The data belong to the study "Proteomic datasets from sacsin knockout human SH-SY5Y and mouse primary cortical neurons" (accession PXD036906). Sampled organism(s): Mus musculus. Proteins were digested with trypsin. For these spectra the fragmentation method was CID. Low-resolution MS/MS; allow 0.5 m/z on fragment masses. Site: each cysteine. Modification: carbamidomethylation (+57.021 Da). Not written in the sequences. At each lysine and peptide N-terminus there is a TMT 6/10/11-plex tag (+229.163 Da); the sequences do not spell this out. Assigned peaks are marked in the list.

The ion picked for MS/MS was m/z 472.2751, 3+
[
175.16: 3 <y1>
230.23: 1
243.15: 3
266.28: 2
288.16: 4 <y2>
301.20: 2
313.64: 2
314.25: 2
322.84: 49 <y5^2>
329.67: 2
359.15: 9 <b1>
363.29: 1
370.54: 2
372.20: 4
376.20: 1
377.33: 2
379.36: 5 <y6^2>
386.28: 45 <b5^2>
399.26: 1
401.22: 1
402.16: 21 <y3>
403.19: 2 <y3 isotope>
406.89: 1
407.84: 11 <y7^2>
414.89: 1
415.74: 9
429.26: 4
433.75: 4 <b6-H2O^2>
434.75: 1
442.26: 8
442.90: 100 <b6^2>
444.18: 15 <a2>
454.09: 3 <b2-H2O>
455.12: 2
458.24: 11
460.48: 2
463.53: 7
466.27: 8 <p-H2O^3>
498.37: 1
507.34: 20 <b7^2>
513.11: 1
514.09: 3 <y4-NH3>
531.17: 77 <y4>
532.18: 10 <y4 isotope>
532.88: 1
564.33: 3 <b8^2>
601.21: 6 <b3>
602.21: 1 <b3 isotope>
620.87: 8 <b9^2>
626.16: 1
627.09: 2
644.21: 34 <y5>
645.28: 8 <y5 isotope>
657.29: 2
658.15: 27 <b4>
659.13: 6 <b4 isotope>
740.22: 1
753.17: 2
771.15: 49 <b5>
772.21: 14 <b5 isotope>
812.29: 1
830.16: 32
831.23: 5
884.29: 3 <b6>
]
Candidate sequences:
- EIEGLLENIR: 99%
PTMs: only the fixed ones; Molecular formula: C59[13C]4H108N15[15N]O20; Mass error: +0.3 ppm; Bonds covered: 8 of 9; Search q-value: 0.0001; From protein: Kinesin-like protein KIF3A (Kif3a, P28741); Organism: Mus musculus; Precursor neutral mass: 1413.803 Da